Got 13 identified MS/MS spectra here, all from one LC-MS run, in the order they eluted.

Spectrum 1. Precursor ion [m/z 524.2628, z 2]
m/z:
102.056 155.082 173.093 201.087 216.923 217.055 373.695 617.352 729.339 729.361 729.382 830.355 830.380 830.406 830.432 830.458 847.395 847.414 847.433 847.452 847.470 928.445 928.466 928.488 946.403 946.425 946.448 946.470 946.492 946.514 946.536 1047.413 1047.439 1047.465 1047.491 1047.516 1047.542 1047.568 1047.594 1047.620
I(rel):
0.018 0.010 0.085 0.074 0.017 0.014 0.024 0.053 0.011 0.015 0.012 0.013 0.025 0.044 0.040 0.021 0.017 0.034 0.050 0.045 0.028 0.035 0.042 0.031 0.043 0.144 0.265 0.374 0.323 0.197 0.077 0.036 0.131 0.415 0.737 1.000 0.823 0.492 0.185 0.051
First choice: AETERNART
Confidence: good
Also possible: none
Modifications: none | Elemental formula: C40H70N16O17
Assignments: [(102.056, "y1-H2O"), (173.093, "a2"), (201.087, "b2"), (373.695, "y6²⁺"), (617.352, "y5"), (729.361, "y6-NH3"), (830.406, "y7-NH3"), (847.433, "y7"), (928.466, "b8"), (1047.516, "precursor")]

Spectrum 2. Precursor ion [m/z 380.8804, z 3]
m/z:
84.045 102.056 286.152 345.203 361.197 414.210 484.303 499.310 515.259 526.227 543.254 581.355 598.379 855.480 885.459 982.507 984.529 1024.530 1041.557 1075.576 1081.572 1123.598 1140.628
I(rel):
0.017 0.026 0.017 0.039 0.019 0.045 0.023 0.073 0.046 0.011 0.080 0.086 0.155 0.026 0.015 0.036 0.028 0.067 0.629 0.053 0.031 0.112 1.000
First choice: REQEPARRV
Confidence: firm
Also possible: none
Modifications: none | Elemental formula: C46H81N19O15
Assignments: [(84.045, "immonium E-H2O"), (102.056, "immonium E"), (286.152, "b2"), (414.210, "b3"), (484.303, "y4-NH3"), (515.259, "a4"), (526.227, "b4-NH3"), (543.254, "b4"), (581.355, "y5-NH3"), (598.379, "y5"), (855.480, "y7"), (984.529, "y8"), (1140.628, "precursor")]

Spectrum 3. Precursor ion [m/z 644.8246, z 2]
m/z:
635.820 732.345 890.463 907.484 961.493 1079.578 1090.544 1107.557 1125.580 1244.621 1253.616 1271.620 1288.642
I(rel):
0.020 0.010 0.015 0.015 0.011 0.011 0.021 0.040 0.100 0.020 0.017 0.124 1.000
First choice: RTLGEGHRAEY
Confidence: good
Also possible: none
Modifications: none | Elemental formula: C54H85N19O18
Assignments: [(635.820, "precursor-H2O²⁺"), (732.345, "y6"), (890.463, "b8-NH3"), (907.484, "b8"), (961.493, "b9-NH3"), (1090.544, "b10-NH3"), (1107.557, "b10"), (1288.642, "precursor")]

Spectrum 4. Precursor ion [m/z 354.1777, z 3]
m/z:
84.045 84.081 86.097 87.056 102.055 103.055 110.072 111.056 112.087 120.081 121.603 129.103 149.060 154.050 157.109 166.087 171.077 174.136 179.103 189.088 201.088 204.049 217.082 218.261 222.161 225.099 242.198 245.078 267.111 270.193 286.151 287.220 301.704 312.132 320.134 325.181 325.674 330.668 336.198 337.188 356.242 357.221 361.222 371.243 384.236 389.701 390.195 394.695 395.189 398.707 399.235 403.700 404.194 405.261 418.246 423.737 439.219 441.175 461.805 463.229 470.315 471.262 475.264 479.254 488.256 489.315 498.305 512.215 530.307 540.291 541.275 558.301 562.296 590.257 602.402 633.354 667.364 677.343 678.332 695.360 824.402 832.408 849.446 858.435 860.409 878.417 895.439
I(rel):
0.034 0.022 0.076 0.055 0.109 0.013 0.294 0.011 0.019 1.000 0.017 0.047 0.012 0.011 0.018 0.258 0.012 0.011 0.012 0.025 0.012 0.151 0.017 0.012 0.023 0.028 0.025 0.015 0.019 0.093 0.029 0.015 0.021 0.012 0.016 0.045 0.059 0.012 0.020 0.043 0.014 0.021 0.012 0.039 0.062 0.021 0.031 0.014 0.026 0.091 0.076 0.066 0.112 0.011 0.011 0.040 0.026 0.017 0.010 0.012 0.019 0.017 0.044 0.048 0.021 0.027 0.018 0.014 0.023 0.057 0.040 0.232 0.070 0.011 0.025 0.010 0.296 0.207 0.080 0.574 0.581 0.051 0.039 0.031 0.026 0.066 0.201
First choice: RLNSSHEAF
Confidence: firm
Also possible: none
Modifications: none | Elemental formula: C45H69N15O15
Assignments: [(84.045, "immonium E-H2O"), (86.097, "immonium L/I"), (87.056, "immonium N"), (102.055, "immonium E"), (110.072, "immonium H"), (112.087, "immonium R-NH3"), (120.081, "immonium F"), (166.087, "y1"), (201.088, "internal-EA"), (225.099, "internal-SH"), (242.198, "a2"), (267.111, "internal-HE"), (270.193, "b2"), (312.132, "internal-SSH"), (356.242, "a3"), (384.236, "b3"), (403.700, "b7-H2O²⁺"), (404.194, "b7-NH3²⁺"), (439.219, "b8-H2O²⁺"), (441.175, "internal-SSHE"), (530.307, "a5"), (540.291, "b5-H2O"), (541.275, "b5-NH3"), (558.301, "b5"), (590.257, "y5"), (667.364, "a6"), (677.343, "b6-H2O"), (678.332, "b6-NH3"), (695.360, "b6"), (824.402, "b7"), (878.417, "b8-NH3"), (895.439, "b8")]

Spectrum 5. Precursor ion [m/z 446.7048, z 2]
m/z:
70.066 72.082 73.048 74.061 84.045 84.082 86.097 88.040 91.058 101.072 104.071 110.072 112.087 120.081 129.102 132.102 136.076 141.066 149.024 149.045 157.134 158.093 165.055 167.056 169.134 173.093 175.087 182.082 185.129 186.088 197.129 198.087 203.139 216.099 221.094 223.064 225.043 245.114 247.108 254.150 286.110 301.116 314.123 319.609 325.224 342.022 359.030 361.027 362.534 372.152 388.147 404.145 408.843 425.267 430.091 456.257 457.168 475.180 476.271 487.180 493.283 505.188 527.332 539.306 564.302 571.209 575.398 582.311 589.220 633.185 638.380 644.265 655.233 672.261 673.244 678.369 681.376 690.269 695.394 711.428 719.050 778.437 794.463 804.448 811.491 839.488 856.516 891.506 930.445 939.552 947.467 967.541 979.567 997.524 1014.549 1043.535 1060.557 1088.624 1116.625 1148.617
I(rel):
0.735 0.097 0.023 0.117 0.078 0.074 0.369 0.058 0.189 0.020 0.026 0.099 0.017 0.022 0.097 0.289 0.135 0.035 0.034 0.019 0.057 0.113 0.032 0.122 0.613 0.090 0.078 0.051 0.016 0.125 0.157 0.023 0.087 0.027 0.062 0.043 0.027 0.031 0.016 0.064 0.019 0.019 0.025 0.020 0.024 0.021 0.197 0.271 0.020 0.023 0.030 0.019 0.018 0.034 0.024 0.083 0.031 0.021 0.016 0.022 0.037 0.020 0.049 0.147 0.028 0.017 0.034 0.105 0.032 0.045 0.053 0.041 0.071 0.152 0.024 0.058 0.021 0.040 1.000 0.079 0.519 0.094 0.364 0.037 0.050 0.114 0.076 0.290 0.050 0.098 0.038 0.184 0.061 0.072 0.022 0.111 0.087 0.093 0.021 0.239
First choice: NADSSNTAL
Confidence: good
Also possible: none
Modifications: none | Elemental formula: C34H57N11O17
Assignments: [(74.061, "immonium T"), (86.097, "immonium L/I"), (88.040, "immonium D"), (132.102, "y1"), (158.093, "a2"), (185.129, "y2-H2O"), (186.088, "b2"), (203.139, "y2"), (301.116, "b3"), (388.147, "b4"), (457.168, "b5-H2O"), (475.180, "b5"), (571.209, "b6-H2O"), (589.220, "b6"), (672.261, "b7-H2O"), (673.244, "b7-NH3"), (690.269, "b7")]

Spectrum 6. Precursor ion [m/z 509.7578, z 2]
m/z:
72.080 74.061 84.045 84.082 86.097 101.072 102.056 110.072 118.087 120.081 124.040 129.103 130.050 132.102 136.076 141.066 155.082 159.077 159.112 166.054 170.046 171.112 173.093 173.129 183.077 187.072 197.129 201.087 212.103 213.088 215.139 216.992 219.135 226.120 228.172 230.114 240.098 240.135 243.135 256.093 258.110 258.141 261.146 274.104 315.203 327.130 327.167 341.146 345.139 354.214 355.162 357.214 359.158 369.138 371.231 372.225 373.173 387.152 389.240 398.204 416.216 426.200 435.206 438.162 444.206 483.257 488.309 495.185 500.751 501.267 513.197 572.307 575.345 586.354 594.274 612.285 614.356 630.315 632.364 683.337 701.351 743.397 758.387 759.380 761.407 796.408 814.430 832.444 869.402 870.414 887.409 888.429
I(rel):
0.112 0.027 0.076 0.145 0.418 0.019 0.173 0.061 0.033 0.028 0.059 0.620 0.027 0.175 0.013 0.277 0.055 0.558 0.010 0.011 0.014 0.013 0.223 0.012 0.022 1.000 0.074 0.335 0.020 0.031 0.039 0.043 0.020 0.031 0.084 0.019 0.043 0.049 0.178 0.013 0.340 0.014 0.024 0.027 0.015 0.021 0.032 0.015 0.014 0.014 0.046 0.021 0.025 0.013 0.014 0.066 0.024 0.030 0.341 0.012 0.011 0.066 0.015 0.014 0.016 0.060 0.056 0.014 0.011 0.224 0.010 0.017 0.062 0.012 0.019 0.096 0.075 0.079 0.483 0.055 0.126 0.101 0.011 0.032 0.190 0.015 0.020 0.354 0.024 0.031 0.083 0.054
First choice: GEAEGSVKEI
Confidence: firm
Also possible: none
Modifications: none | Elemental formula: C42H71N11O18
Assignments: [(72.080, "immonium V"), (84.045, "immonium E-H2O"), (84.082, "immonium K-NH3"), (86.097, "immonium L/I"), (102.056, "immonium E"), (132.102, "y1"), (159.077, "a2"), (173.093, "internal-EA-CO"), (183.077, "internal-EA-H2O"), (187.072, "b2"), (201.087, "internal-EA"), (228.172, "internal-VK"), (230.114, "a3"), (240.098, "b3-H2O"), (243.135, "y2-H2O"), (256.093, "internal-EGS-H2O"), (258.110, "b3"), (261.146, "y2"), (274.104, "internal-EGS"), (315.203, "internal-SVK"), (357.214, "internal-VKE"), (359.158, "a4"), (369.138, "b4-H2O"), (371.231, "y3-H2O"), (372.225, "internal-GSVK"), (373.173, "internal-EGSV"), (387.152, "b4"), (389.240, "y3"), (435.206, "b9-H2O²⁺"), (444.206, "b9²⁺"), (488.309, "y4"), (500.751, "precursor-H2O²⁺"), (513.197, "b6-H2O"), (575.345, "y5"), (614.356, "y6-H2O"), (632.364, "y6"), (743.397, "y7-H2O"), (761.407, "y7"), (814.430, "y8-H2O"), (832.444, "y8"), (869.402, "b9-H2O"), (887.409, "b9")]

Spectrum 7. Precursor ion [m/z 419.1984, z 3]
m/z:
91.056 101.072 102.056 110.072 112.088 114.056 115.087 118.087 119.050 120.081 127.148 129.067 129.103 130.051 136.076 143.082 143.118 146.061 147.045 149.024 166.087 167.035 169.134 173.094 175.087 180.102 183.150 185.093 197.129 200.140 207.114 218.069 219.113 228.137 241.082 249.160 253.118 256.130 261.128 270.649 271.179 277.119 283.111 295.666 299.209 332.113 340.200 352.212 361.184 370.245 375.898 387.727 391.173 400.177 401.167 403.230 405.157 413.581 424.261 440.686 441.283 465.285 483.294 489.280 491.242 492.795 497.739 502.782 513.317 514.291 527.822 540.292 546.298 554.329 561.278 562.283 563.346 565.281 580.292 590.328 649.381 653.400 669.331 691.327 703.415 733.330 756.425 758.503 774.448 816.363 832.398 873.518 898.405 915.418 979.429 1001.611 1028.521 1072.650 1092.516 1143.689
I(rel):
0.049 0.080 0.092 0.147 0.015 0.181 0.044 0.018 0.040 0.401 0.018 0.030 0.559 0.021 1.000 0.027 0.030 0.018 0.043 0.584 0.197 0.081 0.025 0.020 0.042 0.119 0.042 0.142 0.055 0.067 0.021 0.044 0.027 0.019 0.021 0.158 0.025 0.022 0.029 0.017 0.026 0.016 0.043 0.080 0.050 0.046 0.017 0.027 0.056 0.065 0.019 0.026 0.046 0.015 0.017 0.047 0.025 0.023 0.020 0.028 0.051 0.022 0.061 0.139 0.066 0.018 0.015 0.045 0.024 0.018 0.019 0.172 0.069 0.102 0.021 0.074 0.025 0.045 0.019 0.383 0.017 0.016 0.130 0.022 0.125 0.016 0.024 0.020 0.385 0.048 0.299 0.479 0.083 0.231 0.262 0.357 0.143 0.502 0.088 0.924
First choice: YLM(+15.99)YEHERV
Confidence: firm
Also possible: none
Modifications: oxidation on M3 | Elemental formula: C56H82N14O17S
Assignments: [(102.056, "immonium E"), (110.072, "immonium H"), (112.088, "immonium R-NH3"), (118.087, "y1"), (136.076, "immonium Y"), (249.160, "a2"), (270.649, "y4²⁺"), (403.230, "y3"), (540.292, "y4"), (669.331, "y5"), (832.398, "y6"), (979.429, "y7"), (1028.521, "y8-CH4SO"), (1092.516, "y8")]

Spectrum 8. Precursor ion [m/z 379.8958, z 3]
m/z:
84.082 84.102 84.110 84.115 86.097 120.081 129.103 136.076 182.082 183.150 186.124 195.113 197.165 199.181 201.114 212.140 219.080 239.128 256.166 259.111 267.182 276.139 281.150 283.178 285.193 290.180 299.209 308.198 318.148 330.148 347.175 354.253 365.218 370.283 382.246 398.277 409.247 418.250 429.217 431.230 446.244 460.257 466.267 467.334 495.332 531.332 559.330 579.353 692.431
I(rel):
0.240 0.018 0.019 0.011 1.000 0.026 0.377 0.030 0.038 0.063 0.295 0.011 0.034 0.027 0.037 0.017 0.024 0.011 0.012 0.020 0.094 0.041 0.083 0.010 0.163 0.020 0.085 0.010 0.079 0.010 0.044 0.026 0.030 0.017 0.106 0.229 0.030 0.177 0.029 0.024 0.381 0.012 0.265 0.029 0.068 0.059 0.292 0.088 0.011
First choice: KM(+15.99)AVLLGKVY
Confidence: firm
Also possible: none
Modifications: oxidation on M2 | Elemental formula: C53H92N12O13S
Assignments: [(84.082, "immonium K-NH3"), (86.097, "immonium L/I"), (136.076, "immonium Y"), (182.082, "y1"), (186.124, "internal-GK"), (212.140, "b2-CH4SO"), (219.080, "internal-M(+15.99)A"), (259.111, "b2-NH3"), (276.139, "b2"), (281.150, "y2"), (283.178, "b3-CH4SO"), (285.193, "internal-GKV"), (290.180, "y5²⁺"), (299.209, "internal-LGK"), (318.148, "internal-M(+15.99)AV"), (330.148, "b3-NH3"), (347.175, "b3"), (365.218, "b7²⁺"), (382.246, "b4-CH4SO"), (398.277, "internal-LGKV"), (409.247, "y3"), (418.250, "a4"), (429.217, "b4-NH3"), (431.230, "internal-M(+15.99)AVL"), (446.244, "b4"), (466.267, "y4"), (495.332, "b5-CH4SO"), (531.332, "a5"), (559.330, "b5"), (579.353, "y5"), (692.431, "y6")]

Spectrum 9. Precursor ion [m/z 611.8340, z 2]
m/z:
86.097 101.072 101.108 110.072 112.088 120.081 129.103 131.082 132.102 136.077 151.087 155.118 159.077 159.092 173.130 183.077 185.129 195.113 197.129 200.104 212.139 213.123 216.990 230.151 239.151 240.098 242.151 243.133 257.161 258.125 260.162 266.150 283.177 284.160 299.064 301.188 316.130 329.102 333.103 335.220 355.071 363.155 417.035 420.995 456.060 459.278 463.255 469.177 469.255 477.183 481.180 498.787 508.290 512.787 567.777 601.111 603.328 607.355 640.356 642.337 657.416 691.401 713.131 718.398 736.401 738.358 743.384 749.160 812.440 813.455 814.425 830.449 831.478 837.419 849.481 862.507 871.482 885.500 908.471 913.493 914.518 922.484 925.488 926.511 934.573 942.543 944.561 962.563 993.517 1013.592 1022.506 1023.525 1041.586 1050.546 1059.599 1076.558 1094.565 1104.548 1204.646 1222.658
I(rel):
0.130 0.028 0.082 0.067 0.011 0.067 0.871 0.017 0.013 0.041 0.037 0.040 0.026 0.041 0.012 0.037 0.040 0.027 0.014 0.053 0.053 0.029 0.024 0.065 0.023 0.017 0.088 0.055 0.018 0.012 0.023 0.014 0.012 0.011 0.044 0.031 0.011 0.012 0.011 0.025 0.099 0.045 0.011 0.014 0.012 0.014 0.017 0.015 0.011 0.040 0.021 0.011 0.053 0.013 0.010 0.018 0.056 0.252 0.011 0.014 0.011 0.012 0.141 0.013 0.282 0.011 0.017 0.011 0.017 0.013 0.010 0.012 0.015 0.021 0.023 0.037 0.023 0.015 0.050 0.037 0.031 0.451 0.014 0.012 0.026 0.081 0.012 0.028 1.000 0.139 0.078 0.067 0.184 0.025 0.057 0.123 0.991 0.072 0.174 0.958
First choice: KTAWEVRAVY
Confidence: firm
Also possible: none
Modifications: none | Elemental formula: C57H87N15O15
Assignments: [(101.108, "a1"), (112.088, "immonium R-NH3"), (136.077, "immonium Y"), (159.092, "immonium W"), (212.139, "b2-H2O"), (213.123, "b2-NH3"), (230.151, "b2"), (258.125, "internal-AW"), (283.177, "b3-H2O"), (284.160, "b3-NH3"), (301.188, "b3"), (316.130, "internal-WE"), (463.255, "b8-NH3²⁺"), (469.255, "b4-H2O"), (508.290, "y4"), (512.787, "b9-NH3²⁺"), (603.328, "precursor-NH3²⁺"), (607.355, "y5"), (718.398, "y6-H2O"), (736.401, "y6"), (871.482, "b7"), (922.484, "y7"), (925.488, "b8-NH3"), (993.517, "y8"), (1013.592, "a9"), (1041.586, "b9"), (1076.558, "y9-H2O"), (1094.565, "y9"), (1222.658, "precursor")]

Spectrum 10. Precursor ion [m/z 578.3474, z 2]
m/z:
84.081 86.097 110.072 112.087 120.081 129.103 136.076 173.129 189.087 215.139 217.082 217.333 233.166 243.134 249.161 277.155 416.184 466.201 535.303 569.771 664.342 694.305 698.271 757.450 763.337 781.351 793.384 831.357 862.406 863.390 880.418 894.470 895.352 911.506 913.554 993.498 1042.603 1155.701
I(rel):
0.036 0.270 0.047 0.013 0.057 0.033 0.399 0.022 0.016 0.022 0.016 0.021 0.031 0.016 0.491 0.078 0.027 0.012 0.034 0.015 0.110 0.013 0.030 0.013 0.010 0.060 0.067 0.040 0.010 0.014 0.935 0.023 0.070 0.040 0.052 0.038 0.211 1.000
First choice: LERDLQRLI
Confidence: good
Also possible: none
Modifications: none | Elemental formula: C50H90N16O15
Assignments: [(86.097, "immonium L/I"), (112.087, "immonium R-NH3"), (215.139, "a2"), (243.134, "b2"), (757.450, "y6"), (894.470, "b7-NH3"), (911.506, "b7"), (913.554, "y7"), (1042.603, "y8")]
Another precursor seems to contribute: YISEENFRV (2+, m/z 578.79): b2 277.155, y4 535.303, y5 664.342, y6 793.384, y7 880.418, y8 993.498

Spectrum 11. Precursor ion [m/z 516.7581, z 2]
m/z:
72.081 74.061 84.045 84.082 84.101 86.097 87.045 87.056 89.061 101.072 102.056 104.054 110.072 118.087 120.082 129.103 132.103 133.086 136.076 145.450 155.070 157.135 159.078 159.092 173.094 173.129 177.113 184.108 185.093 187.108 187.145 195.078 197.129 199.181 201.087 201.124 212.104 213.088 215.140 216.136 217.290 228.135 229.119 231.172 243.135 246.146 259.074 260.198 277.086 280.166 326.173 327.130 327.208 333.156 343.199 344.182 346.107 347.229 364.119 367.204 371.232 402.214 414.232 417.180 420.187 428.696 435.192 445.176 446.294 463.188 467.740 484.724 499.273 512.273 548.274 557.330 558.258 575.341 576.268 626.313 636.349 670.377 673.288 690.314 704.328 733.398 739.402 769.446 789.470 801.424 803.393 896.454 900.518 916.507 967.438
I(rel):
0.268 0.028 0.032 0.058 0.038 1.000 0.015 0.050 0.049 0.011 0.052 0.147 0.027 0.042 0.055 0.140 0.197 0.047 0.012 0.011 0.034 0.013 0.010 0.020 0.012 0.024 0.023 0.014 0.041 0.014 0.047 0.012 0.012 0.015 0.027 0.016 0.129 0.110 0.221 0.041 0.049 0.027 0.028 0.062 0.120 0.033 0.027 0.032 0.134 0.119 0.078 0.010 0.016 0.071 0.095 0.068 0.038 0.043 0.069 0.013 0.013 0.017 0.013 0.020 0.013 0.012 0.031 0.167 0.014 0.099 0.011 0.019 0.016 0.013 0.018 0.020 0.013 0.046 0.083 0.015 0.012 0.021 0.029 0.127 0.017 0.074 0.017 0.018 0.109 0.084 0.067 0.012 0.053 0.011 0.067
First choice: M(+15.99)ESVINPNI
Confidence: firm
Also possible: none
Modifications: oxidation on M1 | Elemental formula: C43H73N11O16S
Assignments: [(72.081, "immonium V"), (84.045, "immonium E-H2O"), (86.097, "immonium L/I"), (87.056, "immonium N"), (102.056, "immonium E"), (104.054, "immonium M"), (132.103, "y1"), (184.108, "internal-NP-CO"), (187.108, "internal-SV"), (212.104, "internal-NP"), (213.088, "b2-CH4SO"), (228.135, "y2-H2O"), (229.119, "y2-NH3"), (246.146, "y2"), (259.074, "b2-H2O"), (277.086, "b2"), (326.173, "y3-NH3"), (343.199, "y3"), (346.107, "b3-H2O"), (364.119, "b3"), (435.192, "a4"), (445.176, "b4-H2O"), (463.188, "b4"), (512.273, "b5-CH4SO"), (548.274, "a5"), (558.258, "b5-H2O"), (576.268, "b5"), (626.313, "b6-CH4SO"), (673.288, "b6-NH3"), (690.314, "b6"), (739.402, "y7-NH3")]

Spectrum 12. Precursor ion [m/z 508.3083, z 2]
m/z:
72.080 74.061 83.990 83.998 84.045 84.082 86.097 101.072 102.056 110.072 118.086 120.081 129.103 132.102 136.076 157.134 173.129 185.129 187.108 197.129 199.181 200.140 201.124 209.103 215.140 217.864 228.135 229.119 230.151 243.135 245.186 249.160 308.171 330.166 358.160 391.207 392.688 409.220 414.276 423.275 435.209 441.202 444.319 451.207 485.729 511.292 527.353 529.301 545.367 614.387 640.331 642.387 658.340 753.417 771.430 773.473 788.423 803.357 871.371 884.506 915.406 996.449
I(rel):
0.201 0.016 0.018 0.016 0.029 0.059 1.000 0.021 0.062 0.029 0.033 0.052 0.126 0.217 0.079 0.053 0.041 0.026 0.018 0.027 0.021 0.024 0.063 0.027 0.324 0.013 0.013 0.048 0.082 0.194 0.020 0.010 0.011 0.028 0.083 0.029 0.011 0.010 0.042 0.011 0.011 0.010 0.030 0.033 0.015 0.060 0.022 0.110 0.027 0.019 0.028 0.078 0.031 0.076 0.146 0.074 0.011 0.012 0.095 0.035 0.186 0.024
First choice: LEDLTKAII
Confidence: firm
Also possible: none
Modifications: none | Elemental formula: C46H82N10O15
Assignments: [(74.061, "immonium T"), (84.045, "immonium E-H2O"), (84.082, "immonium K-NH3"), (86.097, "immonium L/I"), (102.056, "immonium E"), (132.102, "y1"), (157.134, "internal-AI-CO"), (185.129, "internal-AI"), (200.140, "internal-KA"), (201.124, "internal-DL-CO"), (215.140, "a2"), (229.119, "internal-DL"), (230.151, "internal-TK"), (243.135, "b2"), (245.186, "y2"), (330.166, "a3"), (358.160, "b3"), (444.319, "y4"), (527.353, "y5-H2O"), (545.367, "y5"), (753.417, "b7-H2O"), (771.430, "b7"), (773.473, "y7"), (884.506, "b8")]

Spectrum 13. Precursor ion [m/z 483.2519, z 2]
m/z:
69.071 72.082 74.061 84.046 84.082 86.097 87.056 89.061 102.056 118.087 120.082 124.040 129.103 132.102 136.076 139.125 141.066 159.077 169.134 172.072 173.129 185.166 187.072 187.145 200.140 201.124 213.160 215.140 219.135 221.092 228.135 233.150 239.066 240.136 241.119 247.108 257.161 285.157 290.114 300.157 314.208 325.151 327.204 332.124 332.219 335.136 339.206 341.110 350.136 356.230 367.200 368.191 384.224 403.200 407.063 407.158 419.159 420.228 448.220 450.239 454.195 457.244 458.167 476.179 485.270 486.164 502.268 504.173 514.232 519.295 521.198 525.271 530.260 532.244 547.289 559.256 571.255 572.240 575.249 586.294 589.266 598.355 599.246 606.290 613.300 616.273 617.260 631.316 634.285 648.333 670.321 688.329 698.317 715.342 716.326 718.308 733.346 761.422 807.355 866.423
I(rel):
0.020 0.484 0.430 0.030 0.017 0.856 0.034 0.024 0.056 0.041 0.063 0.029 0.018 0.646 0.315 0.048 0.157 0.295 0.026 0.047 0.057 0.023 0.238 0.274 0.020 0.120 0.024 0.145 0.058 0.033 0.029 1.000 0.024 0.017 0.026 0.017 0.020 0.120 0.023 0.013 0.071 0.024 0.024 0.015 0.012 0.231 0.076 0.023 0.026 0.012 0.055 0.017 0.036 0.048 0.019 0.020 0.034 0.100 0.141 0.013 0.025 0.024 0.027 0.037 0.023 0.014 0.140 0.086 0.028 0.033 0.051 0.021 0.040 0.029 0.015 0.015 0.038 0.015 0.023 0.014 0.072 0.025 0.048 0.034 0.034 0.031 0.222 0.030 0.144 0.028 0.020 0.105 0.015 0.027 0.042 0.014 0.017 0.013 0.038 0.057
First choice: GEYGNLVTI
Confidence: firm
Also possible: none
Modifications: none | Elemental formula: C43H68N10O15
Assignments: [(72.082, "immonium V"), (74.061, "immonium T"), (84.046, "immonium E-H2O"), (86.097, "immonium L/I"), (87.056, "immonium N"), (102.056, "immonium E"), (132.102, "y1"), (136.076, "immonium Y"), (159.077, "a2"), (172.072, "internal-GN"), (173.129, "internal-VT-CO"), (185.166, "internal-LV-CO"), (187.072, "b2"), (200.140, "internal-NL-CO"), (201.124, "internal-VT"), (213.160, "internal-LV"), (215.140, "y2-H2O"), (221.092, "internal-YG"), (228.135, "internal-NL"), (233.150, "y2"), (285.157, "internal-GNL"), (314.208, "y3-H2O"), (327.204, "internal-NLV"), (332.124, "b3-H2O"), (332.219, "y3"), (335.136, "internal-YGN"), (350.136, "b3"), (384.224, "internal-GNLV"), (407.158, "b4"), (448.220, "internal-YGNL"), (504.173, "b5-NH3"), (521.198, "b5"), (598.355, "y6-H2O"), (606.290, "a6"), (616.273, "b6-H2O"), (617.260, "b6-NH3"), (634.285, "b6"), (715.342, "b7-H2O"), (716.326, "b7-NH3"), (761.422, "y7-H2O")]

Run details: organism=Homo sapiens. Sample details: extract: MHC class I immunoprecipitated peptides. Data were acquired on peptides that had not been treated with a protease. Instrument = orbitrap.